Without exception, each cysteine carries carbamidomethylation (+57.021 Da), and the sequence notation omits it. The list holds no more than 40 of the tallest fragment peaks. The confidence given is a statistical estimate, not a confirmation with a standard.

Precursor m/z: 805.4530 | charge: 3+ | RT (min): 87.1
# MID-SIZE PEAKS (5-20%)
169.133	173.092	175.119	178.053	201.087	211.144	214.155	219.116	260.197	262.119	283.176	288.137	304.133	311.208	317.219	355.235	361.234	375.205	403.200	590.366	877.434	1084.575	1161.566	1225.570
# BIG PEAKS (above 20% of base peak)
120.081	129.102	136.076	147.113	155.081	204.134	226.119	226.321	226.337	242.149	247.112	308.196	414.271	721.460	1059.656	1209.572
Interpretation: QILLGPNTGLSGGM(+15.99)PGALPPLPGKI
How sure: 0.90
Mods: oxidation on M14; Mass error: -1.3 ppm; Share of listed intensity explained: 32%; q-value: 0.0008; Source protein: Mitochondrial import receptor subunit TOM22 homolog (Tomm22, Q75Q41); Residues: 118-142; Organism: Rattus norvegicus; Stretches of unproven order: Q1-I2, L4-M14, P15-L18, P19-L21, K24-I25
Peak assignments: 721.460 y7 | 414.271 y4 | 308.196 int. LPP | 242.149 b2 | 226.119 int. PGA | 1059.656 y11 | 283.176 int. PGK | 317.219 y3 | 361.234 y7^2 | 214.155 a2 | 590.366 int. PPLPGK | 355.235 b3 | 260.197 y2

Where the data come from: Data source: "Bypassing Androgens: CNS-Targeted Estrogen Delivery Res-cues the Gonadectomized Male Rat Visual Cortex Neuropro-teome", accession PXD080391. The sample was obtained from Rattus norvegicus. The study asks how androgen deprivation by orchiectomy changes the visual cortex proteome of male Brown Norway rats. It also tests whether brain-targeted estradiol delivery from DHED prodrug eye drops reverses these changes. The discovery comparison is intact (naive) versus orchiectomized rats, n=5 each; a second set compares orchiectomized rats given DHED or vehicle eye drops for 21 days. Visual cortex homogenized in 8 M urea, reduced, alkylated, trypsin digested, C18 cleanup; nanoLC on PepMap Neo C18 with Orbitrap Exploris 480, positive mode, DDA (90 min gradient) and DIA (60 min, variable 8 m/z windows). Sample conditions: strain: Brown Norway; material: visual cortex. Enzyme: trypsin. Acquisition instrument: Orbitrap Exploris 480.